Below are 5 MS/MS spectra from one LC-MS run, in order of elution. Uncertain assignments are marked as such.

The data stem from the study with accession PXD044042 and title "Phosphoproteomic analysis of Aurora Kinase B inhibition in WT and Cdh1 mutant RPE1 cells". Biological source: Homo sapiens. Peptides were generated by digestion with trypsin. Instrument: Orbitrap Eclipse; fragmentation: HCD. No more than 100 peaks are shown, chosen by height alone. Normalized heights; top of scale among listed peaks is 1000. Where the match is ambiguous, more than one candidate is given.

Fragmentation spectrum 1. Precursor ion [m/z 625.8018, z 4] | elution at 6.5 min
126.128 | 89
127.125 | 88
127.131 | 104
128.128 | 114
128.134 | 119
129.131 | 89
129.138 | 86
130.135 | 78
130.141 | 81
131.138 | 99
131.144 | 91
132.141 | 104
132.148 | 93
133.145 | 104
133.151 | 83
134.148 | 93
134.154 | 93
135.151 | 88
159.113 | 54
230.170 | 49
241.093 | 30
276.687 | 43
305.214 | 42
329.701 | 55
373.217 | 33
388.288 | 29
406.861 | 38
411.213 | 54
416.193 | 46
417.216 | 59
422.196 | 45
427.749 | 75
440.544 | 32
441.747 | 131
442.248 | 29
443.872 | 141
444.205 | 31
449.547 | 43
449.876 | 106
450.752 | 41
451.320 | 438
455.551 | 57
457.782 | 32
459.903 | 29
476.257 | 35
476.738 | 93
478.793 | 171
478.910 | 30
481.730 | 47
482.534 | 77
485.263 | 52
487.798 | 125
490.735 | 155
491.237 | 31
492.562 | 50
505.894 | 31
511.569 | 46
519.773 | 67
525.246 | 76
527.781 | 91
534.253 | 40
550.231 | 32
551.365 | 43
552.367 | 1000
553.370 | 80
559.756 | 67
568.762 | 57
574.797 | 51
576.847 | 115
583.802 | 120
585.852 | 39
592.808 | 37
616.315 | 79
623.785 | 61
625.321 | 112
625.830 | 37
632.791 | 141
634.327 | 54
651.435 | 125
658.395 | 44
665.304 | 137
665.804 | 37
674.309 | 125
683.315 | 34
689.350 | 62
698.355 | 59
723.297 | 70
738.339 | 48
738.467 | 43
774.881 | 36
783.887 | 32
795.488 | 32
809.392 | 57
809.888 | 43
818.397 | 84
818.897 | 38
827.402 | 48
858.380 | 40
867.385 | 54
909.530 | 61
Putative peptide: [+304.2071]-GRAS[+79.9663]SHSS[+79.9663]QTQGGGSVTK[+304.2071] [80%]; [+304.2071]-GRAS[+79.9663]SHS[+79.9663]SQTQGGGSVTK[+304.2071] [10%]; [+304.2071]-GRASS[+79.9663]HSS[+79.9663]QTQGGGSVTK[+304.2071] [5%]
The peaks do not settle the modification site.
Precursor neutral mass: 2499.178 Da
Explained peaks under the best match:
m/z 126.13: reporter
m/z 127.13: reporter
m/z 127.13: reporter
m/z 128.13: reporter
m/z 128.13: reporter
m/z 129.13: reporter
m/z 129.14: reporter
m/z 130.14: reporter
m/z 130.14: reporter
m/z 131.14: reporter
m/z 131.14: reporter
m/z 132.14: reporter
m/z 132.15: reporter
m/z 133.15: reporter
m/z 133.15: reporter
m/z 134.15: reporter
m/z 134.15: reporter
m/z 135.15: reporter
m/z 276.69: y2(2+)
m/z 305.21: cleaved tag
m/z 329.70: b4-98(2+)
m/z 373.22: b5-98(2+)
m/z 441.75: b6-98(2+)
m/z 442.25: b6-98(2+) 13C
m/z 451.32: y1
m/z 481.73: b6-18(2+)
m/z 485.26: b7-98(2+)
m/z 490.74: b6(2+)
m/z 491.24: b6(2+) 13C
m/z 525.25: b7-18(2+)
m/z 534.25: b7(2+)
m/z 550.23: b12(3+)
m/z 552.37: y2
m/z 553.37: y2 13C
m/z 568.76: b8-98(2+)
m/z 632.79: b9-98(2+)
m/z 651.44: y3
m/z 658.40: b4-98
m/z 683.32: b10-98(2+)
m/z 723.30: b10-18(2+)
m/z 738.47: y4
m/z 795.49: y5
m/z 909.53: y7

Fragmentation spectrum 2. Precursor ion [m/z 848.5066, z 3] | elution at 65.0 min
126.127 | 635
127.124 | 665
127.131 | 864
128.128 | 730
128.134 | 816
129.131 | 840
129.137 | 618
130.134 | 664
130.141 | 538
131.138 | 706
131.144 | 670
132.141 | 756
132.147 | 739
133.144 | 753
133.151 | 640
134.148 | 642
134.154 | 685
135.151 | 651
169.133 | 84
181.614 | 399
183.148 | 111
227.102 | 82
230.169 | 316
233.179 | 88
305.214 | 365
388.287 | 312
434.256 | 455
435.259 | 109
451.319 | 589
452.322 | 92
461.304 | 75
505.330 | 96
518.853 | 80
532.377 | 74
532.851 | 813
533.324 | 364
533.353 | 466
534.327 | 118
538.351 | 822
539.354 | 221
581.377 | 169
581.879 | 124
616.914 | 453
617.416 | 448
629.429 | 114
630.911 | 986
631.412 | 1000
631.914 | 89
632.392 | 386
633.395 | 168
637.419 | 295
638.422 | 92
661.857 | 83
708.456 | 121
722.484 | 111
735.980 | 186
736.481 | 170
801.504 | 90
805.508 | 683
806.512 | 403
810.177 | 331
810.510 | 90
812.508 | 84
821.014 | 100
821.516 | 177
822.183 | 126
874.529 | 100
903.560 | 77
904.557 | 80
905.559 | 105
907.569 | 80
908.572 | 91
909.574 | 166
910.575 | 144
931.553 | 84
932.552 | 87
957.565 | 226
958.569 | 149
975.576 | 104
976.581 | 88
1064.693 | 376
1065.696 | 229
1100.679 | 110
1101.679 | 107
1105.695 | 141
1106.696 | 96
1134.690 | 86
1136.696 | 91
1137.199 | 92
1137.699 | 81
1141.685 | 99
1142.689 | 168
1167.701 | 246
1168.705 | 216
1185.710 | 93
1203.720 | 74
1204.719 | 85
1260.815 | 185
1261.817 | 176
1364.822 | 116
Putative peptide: [+304.2071]-EVVK[+304.2071]PVPITS[+79.9663]PAVSK[+304.2071] [50%]; [+304.2071]-EVVK[+304.2071]PVPIT[+79.9663]SPAVSK[+304.2071] [50%]
The peaks do not settle the modification site.
Precursor neutral mass: 2542.498 Da
Explained peaks under the best match:
m/z 126.13: reporter
m/z 127.12: reporter
m/z 127.13: reporter
m/z 128.13: reporter
m/z 128.13: reporter
m/z 129.13: reporter
m/z 129.14: reporter
m/z 130.13: reporter
m/z 130.14: reporter
m/z 131.14: reporter
m/z 131.14: reporter
m/z 132.14: reporter
m/z 132.15: reporter
m/z 133.14: reporter
m/z 133.15: reporter
m/z 134.15: reporter
m/z 134.15: reporter
m/z 135.15: reporter
m/z 305.21: cleaved tag
m/z 434.26: b1
m/z 435.26: b1 13C
m/z 451.32: y1
m/z 452.32: y1 13C
m/z 505.33: a2
m/z 532.38: int(VK[+304.2071])
m/z 532.85: b4(2+)
m/z 533.32: b2
m/z 533.35: b4(2+) 13C
m/z 534.33: b2 13C
m/z 538.35: y2
m/z 539.35: y2 13C
m/z 581.38: b5(2+)
m/z 581.88: b5(2+) 13C
m/z 629.43: int(VK[+304.2071]P)
m/z 630.91: b6(2+)
m/z 631.41: b6(2+) 13C
m/z 631.91: b6(2+) 13C2
m/z 632.39: b3
m/z 633.40: b3 13C
m/z 637.42: y3
m/z 638.42: y3 13C
m/z 708.46: y4
m/z 735.98: b8(2+)
m/z 736.48: b8(2+) 13C
m/z 805.51: y5
m/z 806.51: y5 13C
m/z 821.01: b10-98(2+)
m/z 821.52: b10-98(2+) 13C
m/z 874.53: y6-98
m/z 907.57: y12-98(2+)
m/z 975.58: y7-98
m/z 976.58: y7-98 13C
m/z 1064.69: b4
m/z 1065.70: b4 13C
m/z 1185.71: y9-98
m/z 1260.82: b6
m/z 1261.82: b6 13C

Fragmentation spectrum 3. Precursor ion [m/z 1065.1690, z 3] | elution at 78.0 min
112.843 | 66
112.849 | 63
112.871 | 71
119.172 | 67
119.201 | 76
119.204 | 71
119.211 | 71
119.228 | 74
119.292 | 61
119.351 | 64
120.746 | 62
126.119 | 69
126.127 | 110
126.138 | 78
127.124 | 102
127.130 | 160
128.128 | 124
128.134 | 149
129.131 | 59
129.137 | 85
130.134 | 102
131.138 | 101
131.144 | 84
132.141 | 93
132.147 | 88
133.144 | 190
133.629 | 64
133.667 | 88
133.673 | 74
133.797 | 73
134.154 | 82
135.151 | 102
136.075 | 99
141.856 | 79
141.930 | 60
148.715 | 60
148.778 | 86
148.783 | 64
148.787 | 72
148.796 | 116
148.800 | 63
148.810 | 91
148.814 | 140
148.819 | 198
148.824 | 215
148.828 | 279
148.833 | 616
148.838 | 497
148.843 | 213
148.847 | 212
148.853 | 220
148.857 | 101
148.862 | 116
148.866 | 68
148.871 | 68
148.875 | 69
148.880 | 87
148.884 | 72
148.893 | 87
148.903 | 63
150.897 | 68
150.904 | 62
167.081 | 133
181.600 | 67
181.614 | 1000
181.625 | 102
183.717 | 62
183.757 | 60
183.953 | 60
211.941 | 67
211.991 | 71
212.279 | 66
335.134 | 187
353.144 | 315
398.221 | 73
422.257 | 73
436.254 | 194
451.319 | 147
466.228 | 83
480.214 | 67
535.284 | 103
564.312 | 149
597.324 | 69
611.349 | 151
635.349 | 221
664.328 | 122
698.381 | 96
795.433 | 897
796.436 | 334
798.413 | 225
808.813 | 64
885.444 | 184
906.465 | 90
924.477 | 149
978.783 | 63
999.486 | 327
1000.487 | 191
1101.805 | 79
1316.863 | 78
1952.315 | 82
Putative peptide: [+304.2071]-MQAYSNPGYSSFPS[+79.9663]PTGLEPSC[+57.0215]K[+304.2071] [50%]; [+304.2071]-MQAYSNPGYS[+79.9663]SFPSPTGLEPSC[+57.0215]K[+304.2071] [15%]; [+304.2071]-MQAYSNPGYSS[+79.9663]FPSPTGLEPSC[+57.0215]K[+304.2071] [10%]; [+304.2071]-MQAYSNPGYSSFPSPT[+79.9663]GLEPSC[+57.0215]K[+304.2071] [10%]
The peaks do not settle the modification site.
Precursor neutral mass: 3192.485 Da
Explained peaks under the best match:
m/z 126.12: reporter
m/z 126.13: reporter
m/z 127.12: reporter
m/z 127.13: reporter
m/z 128.13: reporter
m/z 128.13: reporter
m/z 129.13: reporter
m/z 129.14: reporter
m/z 130.13: reporter
m/z 131.14: reporter
m/z 131.14: reporter
m/z 132.14: reporter
m/z 132.15: reporter
m/z 133.14: reporter
m/z 134.15: reporter
m/z 135.15: reporter
m/z 136.08: immonium Y
m/z 398.22: y4(2+)
m/z 436.25: b1
m/z 451.32: y1
m/z 564.31: b2
m/z 611.35: y2
m/z 635.35: b3
m/z 698.38: y3
m/z 795.43: y4
m/z 796.44: y4 13C
m/z 798.41: b4
m/z 885.44: b5
m/z 906.47: y5-18
m/z 924.48: y5
m/z 999.49: b6
m/z 1000.49: b6 13C

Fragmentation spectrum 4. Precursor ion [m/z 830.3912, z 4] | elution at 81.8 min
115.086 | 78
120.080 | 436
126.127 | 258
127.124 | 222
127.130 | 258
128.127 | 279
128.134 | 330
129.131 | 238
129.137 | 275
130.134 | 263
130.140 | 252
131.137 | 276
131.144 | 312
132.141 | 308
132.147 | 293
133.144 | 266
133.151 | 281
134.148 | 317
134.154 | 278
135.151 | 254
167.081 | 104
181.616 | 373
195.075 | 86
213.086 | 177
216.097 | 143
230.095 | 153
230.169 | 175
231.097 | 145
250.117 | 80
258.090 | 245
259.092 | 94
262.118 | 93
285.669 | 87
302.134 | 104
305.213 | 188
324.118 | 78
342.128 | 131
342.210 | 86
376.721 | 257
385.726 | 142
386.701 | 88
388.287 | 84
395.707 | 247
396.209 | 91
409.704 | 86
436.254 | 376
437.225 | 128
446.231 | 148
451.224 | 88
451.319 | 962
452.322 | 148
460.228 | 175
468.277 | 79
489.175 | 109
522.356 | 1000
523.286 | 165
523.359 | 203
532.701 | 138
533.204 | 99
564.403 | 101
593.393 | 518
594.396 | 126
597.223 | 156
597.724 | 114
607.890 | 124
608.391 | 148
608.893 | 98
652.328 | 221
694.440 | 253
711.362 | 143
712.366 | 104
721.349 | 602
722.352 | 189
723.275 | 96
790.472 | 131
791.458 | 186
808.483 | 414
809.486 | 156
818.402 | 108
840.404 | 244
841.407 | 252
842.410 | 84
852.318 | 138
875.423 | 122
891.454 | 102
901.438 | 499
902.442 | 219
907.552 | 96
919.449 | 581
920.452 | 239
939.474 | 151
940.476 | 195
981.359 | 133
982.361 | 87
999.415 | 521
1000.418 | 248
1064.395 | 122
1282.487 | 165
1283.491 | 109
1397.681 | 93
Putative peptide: [+304.2071]-MSES[+79.9663]PTPC[+57.0215]SGSSFEETEALVNTAAK[+304.2071] [99%]
Modifications: a TMTpro tag on the N-terminus, phosphorylation on S4, carbamidomethylation on C8 and a TMTpro tag on K25; Error: +0.8 ppm; Precursor neutral mass: 3317.536 Da
Explained peaks:
m/z 120.08: immonium F
m/z 126.13: reporter
m/z 127.12: reporter
m/z 127.13: reporter
m/z 128.13: reporter
m/z 128.13: reporter
m/z 129.13: reporter
m/z 129.14: reporter
m/z 130.13: reporter
m/z 130.14: reporter
m/z 131.14: reporter
m/z 131.14: reporter
m/z 132.14: reporter
m/z 132.15: reporter
m/z 133.14: reporter
m/z 133.15: reporter
m/z 134.15: reporter
m/z 134.15: reporter
m/z 135.15: reporter
m/z 213.09: int(ET-18)
m/z 216.10: int(NT)
m/z 230.10: int(PC[+57.0215]-28)
m/z 231.10: int(ET)
m/z 258.09: int(PC[+57.0215])
m/z 259.09: int(EE)
m/z 302.13: int(TEA)
m/z 305.21: cleaved tag
m/z 436.25: b1
m/z 451.32: y1
m/z 452.32: y1 13C
m/z 489.18: int(PC[+57.0215]SGS)
m/z 522.36: y2
m/z 523.29: b2
m/z 523.36: y2 13C
m/z 593.39: y3
m/z 594.40: y3 13C
m/z 652.33: b3
m/z 694.44: y4
m/z 721.35: b4-98
m/z 722.35: b4-98 13C
m/z 790.47: y5-18
m/z 791.46: y5-17
m/z 808.48: y5
m/z 809.49: y5 13C
m/z 818.40: b5-98
m/z 907.55: y6
m/z 919.45: b6-98
m/z 920.45: b6-98 13C
m/z 999.42: b6-18
m/z 1000.42: b6-18 13C

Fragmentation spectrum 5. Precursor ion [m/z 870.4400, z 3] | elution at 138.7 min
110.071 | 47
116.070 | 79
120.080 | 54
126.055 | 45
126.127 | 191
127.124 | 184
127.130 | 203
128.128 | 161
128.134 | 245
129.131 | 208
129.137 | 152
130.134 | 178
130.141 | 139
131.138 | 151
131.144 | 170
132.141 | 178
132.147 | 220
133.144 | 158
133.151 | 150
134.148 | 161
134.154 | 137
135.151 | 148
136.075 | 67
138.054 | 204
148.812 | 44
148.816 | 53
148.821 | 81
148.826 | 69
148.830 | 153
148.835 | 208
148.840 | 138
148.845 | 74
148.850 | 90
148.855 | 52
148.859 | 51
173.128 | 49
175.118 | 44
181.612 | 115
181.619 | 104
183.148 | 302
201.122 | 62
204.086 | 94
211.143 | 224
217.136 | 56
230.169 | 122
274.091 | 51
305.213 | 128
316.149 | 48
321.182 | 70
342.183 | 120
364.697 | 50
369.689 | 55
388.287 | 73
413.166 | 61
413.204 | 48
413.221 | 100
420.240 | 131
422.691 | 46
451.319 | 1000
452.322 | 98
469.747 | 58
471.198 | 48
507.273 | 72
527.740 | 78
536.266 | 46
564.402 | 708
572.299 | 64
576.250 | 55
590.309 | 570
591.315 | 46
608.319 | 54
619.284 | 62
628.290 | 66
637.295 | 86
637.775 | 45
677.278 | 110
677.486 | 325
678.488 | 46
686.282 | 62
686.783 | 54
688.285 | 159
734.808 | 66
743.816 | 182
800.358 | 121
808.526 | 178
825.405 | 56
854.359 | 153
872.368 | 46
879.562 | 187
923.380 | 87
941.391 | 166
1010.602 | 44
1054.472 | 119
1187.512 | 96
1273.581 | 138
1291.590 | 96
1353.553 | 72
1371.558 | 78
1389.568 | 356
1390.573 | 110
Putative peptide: [+304.2071]-DST[+79.9663]PSSLDSDPLMAMLLK[+304.2071] [95%]
Modifications: a TMTpro tag on the N-terminus, phosphorylation on T3 and a TMTpro tag on K18; Error: -1.7 ppm; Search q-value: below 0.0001; Precursor neutral mass: 2608.298 Da
Explained peaks:
m/z 126.13: reporter
m/z 127.12: reporter
m/z 127.13: reporter
m/z 128.13: reporter
m/z 128.13: reporter
m/z 129.13: reporter
m/z 129.14: reporter
m/z 130.13: reporter
m/z 130.14: reporter
m/z 131.14: reporter
m/z 131.14: reporter
m/z 132.14: reporter
m/z 132.15: reporter
m/z 133.14: reporter
m/z 133.15: reporter
m/z 134.15: reporter
m/z 134.15: reporter
m/z 135.15: reporter
m/z 173.13: int(SL-28)
m/z 183.15: int(PL-28)
m/z 201.12: int(SL)
m/z 211.14: int(PL)
m/z 305.21: cleaved tag
m/z 316.15: int(SLD)
m/z 342.18: int(PLM)
m/z 413.20: int(SDPL)
m/z 413.22: int(PLMA)
m/z 420.24: b1
m/z 451.32: y1
m/z 452.32: y1 13C
m/z 507.27: b2
m/z 564.40: y2
m/z 590.31: b3-98
m/z 591.32: b3-98 13C
m/z 677.49: y3
m/z 678.49: y3 13C
m/z 688.29: b3
m/z 808.53: y4
m/z 854.36: b5-18
m/z 872.37: b5
m/z 879.56: y5
m/z 941.39: b6-18
m/z 1010.60: y6
m/z 1054.47: b7-18
m/z 1187.51: b8
m/z 1291.59: b10-98
m/z 1371.56: b10-18
m/z 1389.57: b10
m/z 1390.57: b10 13C